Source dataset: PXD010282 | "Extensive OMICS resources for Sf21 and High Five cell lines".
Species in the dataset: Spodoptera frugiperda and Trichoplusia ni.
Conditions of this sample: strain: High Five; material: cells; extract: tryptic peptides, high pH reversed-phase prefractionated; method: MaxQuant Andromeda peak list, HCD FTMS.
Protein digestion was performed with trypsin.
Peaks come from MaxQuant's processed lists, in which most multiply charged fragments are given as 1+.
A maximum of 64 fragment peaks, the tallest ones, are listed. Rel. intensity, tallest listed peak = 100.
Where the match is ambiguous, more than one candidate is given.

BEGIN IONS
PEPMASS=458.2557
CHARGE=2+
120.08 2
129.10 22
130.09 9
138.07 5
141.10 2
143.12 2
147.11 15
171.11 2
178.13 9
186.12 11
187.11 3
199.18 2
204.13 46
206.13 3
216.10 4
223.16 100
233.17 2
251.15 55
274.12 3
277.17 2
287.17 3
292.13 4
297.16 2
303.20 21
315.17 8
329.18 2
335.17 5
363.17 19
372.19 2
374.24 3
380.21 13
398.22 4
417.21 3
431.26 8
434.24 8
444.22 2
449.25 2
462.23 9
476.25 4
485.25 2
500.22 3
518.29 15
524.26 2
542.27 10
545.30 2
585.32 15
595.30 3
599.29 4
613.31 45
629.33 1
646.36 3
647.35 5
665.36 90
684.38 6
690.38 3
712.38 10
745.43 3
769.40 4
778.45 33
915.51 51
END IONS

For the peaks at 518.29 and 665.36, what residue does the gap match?
Gap 147.07: phenylalanine (F), residue mass 147.07.

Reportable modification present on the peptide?
No, nothing to report.

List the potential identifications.
HIFSGAVGK (prob. 99%)

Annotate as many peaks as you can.
147.11 -> y1, 204.13 -> y2, 303.20 -> y3, 374.24 -> y4, 431.26 -> y5, 518.29 -> y6, 665.36 -> y7, 778.45 -> y8, 251.15 -> b2, 398.22 -> b3, 485.25 -> b4, 542.27 -> b5, 613.31 -> b6, 712.38 -> b7, 769.40 -> b8, 129.10 -> y1-H2O, 130.09 -> y1-NH3, 186.12 -> y2-H2O, 187.11 -> y2-NH3, 647.35 -> y7-H2O, 380.21 -> b3-H2O, 524.26 -> b5-H2O, 595.30 -> b6-H2O, 223.16 -> a2, 585.32 -> a6, 684.38 -> a7, 449.25 -> precursor-H2O++, 915.51 -> precursor, 143.12 -> internal-AV-CO, 171.11 -> internal-AV, 216.10 -> internal-SGA, 274.12 -> internal-FSG-H2O, 292.13 -> internal-FSG, 315.17 -> internal-SGAV, 363.17 -> internal-FSGA, 120.08 -> Imm-F